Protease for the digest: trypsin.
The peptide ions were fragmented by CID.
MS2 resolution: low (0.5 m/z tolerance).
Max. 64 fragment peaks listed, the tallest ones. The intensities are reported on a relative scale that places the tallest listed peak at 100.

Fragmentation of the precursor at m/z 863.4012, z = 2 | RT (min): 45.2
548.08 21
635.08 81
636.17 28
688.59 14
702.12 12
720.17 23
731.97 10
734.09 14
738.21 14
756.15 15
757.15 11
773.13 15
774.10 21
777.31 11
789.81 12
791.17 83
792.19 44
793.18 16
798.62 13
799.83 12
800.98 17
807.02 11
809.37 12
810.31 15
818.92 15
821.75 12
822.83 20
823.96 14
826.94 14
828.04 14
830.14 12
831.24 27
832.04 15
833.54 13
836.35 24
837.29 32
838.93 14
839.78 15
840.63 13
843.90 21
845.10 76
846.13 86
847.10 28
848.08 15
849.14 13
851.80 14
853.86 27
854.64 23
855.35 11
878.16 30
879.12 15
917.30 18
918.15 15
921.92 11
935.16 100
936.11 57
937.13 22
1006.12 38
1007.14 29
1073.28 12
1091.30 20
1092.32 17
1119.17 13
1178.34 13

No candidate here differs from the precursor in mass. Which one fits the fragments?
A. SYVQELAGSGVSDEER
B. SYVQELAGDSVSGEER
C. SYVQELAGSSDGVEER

It's A: SYVQELAGSGVSDEER.

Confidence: secure, 99%
Ions assigned: 548.08: y4 | 635.08: y5 | 636.17: y5 M+1 | 688.59: y13++ | 702.12: b6-H2O | 720.17: b6 | 734.09: y6 | 773.13: b7-H2O or y7-H2O | 774.10: y7-NH3 or b7-NH3 | 791.17: y7 or b7 | 878.16: y8 | 879.12: y8 M+1 | 935.16: y9 | 936.11: y9 M+1 | 1006.12: y10 | 1007.14: y10 M+1 | 1073.28: b11-H2O | 1091.30: b11 | 1092.32: b11 M+1 | 1178.34: b12